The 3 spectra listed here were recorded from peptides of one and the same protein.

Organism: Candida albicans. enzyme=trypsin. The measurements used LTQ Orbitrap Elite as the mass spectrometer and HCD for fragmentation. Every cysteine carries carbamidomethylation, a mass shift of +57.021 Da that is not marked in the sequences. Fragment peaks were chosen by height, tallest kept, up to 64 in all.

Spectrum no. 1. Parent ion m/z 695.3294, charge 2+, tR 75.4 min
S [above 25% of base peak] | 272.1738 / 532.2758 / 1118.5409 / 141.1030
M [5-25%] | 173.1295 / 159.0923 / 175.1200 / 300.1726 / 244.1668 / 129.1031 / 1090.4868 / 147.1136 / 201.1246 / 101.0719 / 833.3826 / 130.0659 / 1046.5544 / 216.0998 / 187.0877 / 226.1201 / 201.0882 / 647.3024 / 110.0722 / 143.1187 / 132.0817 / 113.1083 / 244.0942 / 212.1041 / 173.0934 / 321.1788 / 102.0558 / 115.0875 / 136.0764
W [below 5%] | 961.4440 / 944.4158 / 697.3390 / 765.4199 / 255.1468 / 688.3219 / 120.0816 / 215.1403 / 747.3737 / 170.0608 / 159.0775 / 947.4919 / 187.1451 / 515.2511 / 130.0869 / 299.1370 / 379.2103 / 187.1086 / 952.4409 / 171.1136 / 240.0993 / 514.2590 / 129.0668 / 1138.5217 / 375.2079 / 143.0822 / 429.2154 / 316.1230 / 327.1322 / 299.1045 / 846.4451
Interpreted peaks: 147.1136 [y1+]; 321.1788 [y3+]; 532.2758 [y5+]; 647.3024 [y6+]; 833.3826 [y7+]; 961.4440 [y8+]; 1090.4868 [y9+]; 300.1726 [b2+]; 429.2154 [b3+]; 129.1031 [y1-H2O+]; 130.0869 [y1-NH3+]; 515.2511 [y5-NH3+]; 944.4158 [y8-NH3+]; 272.1738 [a2+]; 212.1041 [int. PN]; 299.1370 [int. PNS]; 327.1322 [int. DPN]; 101.0719 [imm(Q)]; 102.0558 [imm(E)]; 159.0923 [imm(W)]
Likeliest peptide: IWEQWDPNSSK
Confidence in the match: almost certain
Likely interfering peptide: SLDQTVDSVAMPK, 2+, precursor 695.85. Ions: 201.1246 [b2+]; 244.1668 [y2+]; 375.2079 [y3+]; 747.3737 [y7+]; 846.4451 [y8+]; 947.4919 [y9+]

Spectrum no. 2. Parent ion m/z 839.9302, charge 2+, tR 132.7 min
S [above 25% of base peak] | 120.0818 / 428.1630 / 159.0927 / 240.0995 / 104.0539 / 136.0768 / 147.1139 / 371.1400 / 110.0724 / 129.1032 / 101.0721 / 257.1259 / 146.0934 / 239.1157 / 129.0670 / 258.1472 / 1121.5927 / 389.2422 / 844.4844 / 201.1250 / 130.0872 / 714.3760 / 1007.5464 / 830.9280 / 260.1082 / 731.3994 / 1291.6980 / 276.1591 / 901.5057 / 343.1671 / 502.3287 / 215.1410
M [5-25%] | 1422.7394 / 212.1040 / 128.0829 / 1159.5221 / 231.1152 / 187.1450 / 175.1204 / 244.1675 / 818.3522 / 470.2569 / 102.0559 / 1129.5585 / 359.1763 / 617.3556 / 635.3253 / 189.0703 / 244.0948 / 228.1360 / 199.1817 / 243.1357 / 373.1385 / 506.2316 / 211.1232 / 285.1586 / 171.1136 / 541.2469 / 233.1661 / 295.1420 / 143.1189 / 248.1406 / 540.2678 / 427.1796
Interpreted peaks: 147.1139 [y1+]; 276.1591 [y2+]; 389.2422 [y3+]; 502.3287 [y4+]; 617.3556 [y5+]; 731.3994 [y6+]; 844.4844 [y7+]; 1007.5464 [y8+]; 1121.5927 [y9+]; 1291.6980 [y11+]; 1422.7394 [y12+]; 257.1259 [b2+]; 129.1032 [y1-H2O+]; 130.0872 [y1-NH3+]; 258.1472 [y2-H2O+]; 714.3760 [y6-NH3+]; 239.1157 [b2-H2O+]; 240.0995 [b2-NH3+]; 371.1400 [b3-NH3+]; 427.1796 [b4-H2O+]; 428.1630 [b4-NH3+]; 540.2678 [b5-H2O+]; 541.2469 [b5-NH3+]; 818.3522 [b7-NH3+]; 1159.5221 [b10-H2O+]; 101.0721 [a1+]; 830.9280 [p-H2O++]; 143.1189 [int. GL-CO]; 171.1136 [int. GL]; 189.0703 [int. MG]; 215.1410 [int. LE-CO]; 228.1360 [int. LN]; 243.1357 [int. LE]; 260.1082 [int. QM]; 285.1586 [int. GLN]; 506.2316 [int. YLND]; 102.0559 [imm(E)]; 104.0539 [imm(M)]; 136.0768 [imm(Y)]
Likeliest peptide: QQMGLNYLNDILEK
Confidence in the match: almost certain

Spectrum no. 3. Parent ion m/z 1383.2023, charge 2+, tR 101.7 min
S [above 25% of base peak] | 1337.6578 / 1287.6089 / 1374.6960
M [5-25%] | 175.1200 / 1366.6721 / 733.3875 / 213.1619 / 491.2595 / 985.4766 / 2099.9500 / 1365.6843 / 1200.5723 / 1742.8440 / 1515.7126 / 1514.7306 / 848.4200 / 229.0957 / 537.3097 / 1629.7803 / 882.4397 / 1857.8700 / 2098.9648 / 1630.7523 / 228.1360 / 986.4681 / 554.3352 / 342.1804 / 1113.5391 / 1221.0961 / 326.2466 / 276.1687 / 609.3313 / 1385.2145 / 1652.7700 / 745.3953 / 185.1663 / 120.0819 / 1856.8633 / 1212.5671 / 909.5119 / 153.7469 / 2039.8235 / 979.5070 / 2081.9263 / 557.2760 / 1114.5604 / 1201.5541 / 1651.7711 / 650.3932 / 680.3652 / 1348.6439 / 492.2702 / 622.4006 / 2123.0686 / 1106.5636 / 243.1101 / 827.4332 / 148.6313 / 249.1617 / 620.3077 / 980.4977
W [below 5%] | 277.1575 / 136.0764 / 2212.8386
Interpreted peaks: 175.1200 [y1+]; 276.1687 [y2+]; 491.2595 [y4+]; 620.3077 [y5+]; 733.3875 [y6+]; 848.4200 [y7+]; 985.4766 [y8+]; 1113.5391 [y9+]; 1200.5723 [y10+]; 1287.6089 [y11+]; 1514.7306 [y13+]; 1629.7803 [y14+]; 1742.8440 [y15+]; 1856.8633 [y16+]; 2098.9648 [y18+]; 213.1619 [b2+]; 326.2466 [b3+]; 554.3352 [b5+]; 909.5119 [b8+]; 537.3097 [b5-NH3+]; 650.3932 [b6-NH3+]; 185.1663 [a2+]; 1374.6960 [p-NH3++]; 228.1360 [int. LN]; 229.0957 [int. NN]; 243.1101 [int. NQ]; 342.1804 [int. LNN]; 1857.8700 [y16+ iso1]
Likeliest peptide: VLLNNINQNLDNLSSQHDLENTTR
Confidence in the match: almost certain

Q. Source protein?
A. FG-nucleoporin (CAALFM_CR02610CA, A0A1D8PS91).

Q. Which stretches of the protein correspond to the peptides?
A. IWEQWDPNSSK (317-327), VLLNNINQNLDNLSSQHDLENTTR (399-422), QQMGLNYLNDILEK (552-565).

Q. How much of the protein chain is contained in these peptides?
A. The protein has 576 residues and they cover 49 of them (9%).